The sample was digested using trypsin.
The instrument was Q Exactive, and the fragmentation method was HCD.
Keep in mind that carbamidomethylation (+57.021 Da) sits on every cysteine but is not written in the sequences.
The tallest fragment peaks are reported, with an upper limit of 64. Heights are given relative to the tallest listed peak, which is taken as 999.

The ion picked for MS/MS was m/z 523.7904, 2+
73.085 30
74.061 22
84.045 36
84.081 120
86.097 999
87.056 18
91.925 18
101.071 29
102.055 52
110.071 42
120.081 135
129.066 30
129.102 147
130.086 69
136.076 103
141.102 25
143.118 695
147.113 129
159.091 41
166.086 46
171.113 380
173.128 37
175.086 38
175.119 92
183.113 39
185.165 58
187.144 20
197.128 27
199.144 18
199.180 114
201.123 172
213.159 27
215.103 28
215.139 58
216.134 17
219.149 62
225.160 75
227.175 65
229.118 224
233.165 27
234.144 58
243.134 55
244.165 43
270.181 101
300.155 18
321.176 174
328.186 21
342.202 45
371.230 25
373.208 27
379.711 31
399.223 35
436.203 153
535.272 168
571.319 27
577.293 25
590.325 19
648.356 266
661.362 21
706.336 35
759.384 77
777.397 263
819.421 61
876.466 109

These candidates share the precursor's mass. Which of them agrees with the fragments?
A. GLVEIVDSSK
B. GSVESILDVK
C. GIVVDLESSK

Pick A, GLVEIVDSSK. How many b and y ions does each candidate match? 11 for A, 1 for B and 7 for C.

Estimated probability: 99%
Peak labels: immonium E-18 = 84.05 | immonium K-17 = 84.08 | immonium L/I = 86.10 | immonium E = 102.06 | y1-18 = 129.10 | y1-17 = 130.09 | a2 = 143.12 | y1 = 147.11 | b2 = 171.11 | int LV-28 = 185.17 | int VE-28 = 201.12 | int LV = 213.16 | int VD = 215.10 | int EI-28 = 215.14 | y2-18 = 216.13 | int VE = 229.12 | y2 = 234.14 | int EI = 243.13 | b3 = 270.18 | y3 = 321.18 | int IVD = 328.19 | int LVE = 342.20 | a4 = 371.23 | b4 = 399.22 | y4 = 436.20 | y5 = 535.27 | y6 = 648.36 | y7-18 = 759.38 | y7 = 777.40 | y8 = 876.47